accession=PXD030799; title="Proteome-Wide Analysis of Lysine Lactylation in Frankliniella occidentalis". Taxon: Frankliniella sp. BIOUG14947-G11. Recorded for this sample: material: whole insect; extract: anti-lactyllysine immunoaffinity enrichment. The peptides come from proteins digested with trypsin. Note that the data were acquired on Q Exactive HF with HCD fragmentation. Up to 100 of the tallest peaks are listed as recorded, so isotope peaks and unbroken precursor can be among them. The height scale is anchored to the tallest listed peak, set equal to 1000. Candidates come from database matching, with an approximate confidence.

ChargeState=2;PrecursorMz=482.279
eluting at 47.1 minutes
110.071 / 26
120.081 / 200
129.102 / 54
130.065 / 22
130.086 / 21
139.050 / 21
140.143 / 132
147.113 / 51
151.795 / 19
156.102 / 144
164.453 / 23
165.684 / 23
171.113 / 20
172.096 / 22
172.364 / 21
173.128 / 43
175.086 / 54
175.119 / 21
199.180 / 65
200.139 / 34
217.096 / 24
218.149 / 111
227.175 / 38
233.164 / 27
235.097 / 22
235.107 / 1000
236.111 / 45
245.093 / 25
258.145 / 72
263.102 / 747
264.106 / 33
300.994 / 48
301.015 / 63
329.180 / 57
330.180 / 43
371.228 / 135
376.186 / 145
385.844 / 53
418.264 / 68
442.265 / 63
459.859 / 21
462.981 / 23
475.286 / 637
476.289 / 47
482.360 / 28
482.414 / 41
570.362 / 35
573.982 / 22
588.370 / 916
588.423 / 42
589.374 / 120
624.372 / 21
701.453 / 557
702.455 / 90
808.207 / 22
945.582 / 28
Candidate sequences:
#1 DFILGK[+72.0211]AK (confidence 90%)
Modified residues: lactylation on K6
Intensity explained: 83%
Backbone bonds with an ion: 6 of 7
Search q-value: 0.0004
Explained peaks: 147.113 y1 | 218.149 y2 | 418.264 y3 | 475.286 y4 | 588.370 y5 | 701.453 y6 | 263.102 b2 | 376.186 b3 | 129.102 y1-H2O | 130.086 y1-NH3 | 200.139 y2-H2O | 245.093 b2-H2O | 235.107 a2 | 171.113 int. LG | 199.180 int. IL-CO | 227.175 int. IL | 258.145 int. GK[+72.0211] | 329.180 int. GK[+72.0211]A | 371.228 int. LGK[+72.0211] | 442.265 int. LGK[+72.0211]A | 120.081 Imm-F | 236.111 a2 isotope | 264.106 b2 isotope | 476.289 y4 isotope | 589.374 y5 isotope | 702.455 y6 isotope